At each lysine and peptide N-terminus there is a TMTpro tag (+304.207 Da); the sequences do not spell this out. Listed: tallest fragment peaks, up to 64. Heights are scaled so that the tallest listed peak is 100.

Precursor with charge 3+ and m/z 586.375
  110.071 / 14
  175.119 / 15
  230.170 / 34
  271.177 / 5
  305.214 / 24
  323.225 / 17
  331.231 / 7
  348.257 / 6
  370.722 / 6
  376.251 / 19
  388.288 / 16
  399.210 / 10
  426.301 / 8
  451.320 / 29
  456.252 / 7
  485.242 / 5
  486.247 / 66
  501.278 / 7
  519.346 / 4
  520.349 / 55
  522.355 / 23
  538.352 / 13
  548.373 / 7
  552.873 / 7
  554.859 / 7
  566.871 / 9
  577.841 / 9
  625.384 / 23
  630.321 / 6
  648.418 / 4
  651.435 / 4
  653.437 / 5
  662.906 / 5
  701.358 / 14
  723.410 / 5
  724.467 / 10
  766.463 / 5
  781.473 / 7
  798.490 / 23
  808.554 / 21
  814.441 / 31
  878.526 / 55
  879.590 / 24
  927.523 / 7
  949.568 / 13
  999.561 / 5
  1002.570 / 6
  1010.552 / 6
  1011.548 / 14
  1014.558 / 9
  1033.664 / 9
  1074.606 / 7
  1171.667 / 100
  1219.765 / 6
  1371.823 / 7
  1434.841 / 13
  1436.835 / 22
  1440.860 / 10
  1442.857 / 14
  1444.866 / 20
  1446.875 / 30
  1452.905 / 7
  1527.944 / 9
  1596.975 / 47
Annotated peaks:
m/z 451.320: y1
m/z 538.352: y2
m/z 625.384: y3
m/z 781.473: y5
m/z 878.526: y6
m/z 949.568: y7
m/z 376.251: b1
m/z 808.554: b2
m/z 879.590: b3
m/z 1033.664: b5
m/z 566.871: b6^2
m/z 1219.765: b7
m/z 348.257: a1
m/z 305.214: cleaved tag
Top hit: AKAPGVSSK
Estimated probability: 99%
PTMs: only the fixed ones; Chemical formula: C60[13C]21H140N14[15N]6O21; Explained intensity: 25%; From protein: Cytoskeleton-associated protein 5 (Ckap5, A2AGT5); Location: 1127-1135; Observed mass: 1756.103 Da; Stretches of unproven order: none

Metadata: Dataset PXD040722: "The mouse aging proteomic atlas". The sample originates from Mus musculus. Protein digestion was performed with trypsin. What were the spectra measured on? Orbitrap Fusion Lumos.